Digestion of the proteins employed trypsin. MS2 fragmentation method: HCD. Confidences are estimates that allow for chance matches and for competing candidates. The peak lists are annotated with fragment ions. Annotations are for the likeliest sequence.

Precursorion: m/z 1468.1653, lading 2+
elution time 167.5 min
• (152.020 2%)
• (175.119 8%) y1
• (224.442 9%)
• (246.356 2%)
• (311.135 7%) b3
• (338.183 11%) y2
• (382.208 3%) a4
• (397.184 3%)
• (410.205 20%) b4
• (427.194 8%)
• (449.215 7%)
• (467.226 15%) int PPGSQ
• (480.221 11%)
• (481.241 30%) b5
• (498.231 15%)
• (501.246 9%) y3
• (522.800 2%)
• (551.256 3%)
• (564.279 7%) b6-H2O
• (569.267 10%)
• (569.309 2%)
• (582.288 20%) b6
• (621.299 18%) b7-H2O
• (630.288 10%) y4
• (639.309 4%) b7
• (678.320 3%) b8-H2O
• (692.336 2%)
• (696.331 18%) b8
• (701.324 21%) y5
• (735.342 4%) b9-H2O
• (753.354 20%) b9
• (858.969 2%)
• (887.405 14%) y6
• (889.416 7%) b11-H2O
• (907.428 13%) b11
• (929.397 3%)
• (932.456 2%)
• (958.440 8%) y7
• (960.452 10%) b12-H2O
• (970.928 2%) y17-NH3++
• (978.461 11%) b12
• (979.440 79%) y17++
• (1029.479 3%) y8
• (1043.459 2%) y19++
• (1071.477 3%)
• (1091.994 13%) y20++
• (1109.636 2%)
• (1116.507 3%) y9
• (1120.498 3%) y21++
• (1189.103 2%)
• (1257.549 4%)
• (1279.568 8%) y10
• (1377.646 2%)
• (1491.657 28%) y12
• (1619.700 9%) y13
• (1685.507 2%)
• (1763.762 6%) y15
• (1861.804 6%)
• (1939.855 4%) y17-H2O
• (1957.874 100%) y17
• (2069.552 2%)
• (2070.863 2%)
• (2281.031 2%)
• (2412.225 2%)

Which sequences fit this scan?
(-17.03)-QAQVATGGGPGAPPGSQPDYSAAWAEYYR - 0.99

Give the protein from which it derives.
Far upstream element-binding protein 2 (KHSRP, Q92945), residues 655 to 683.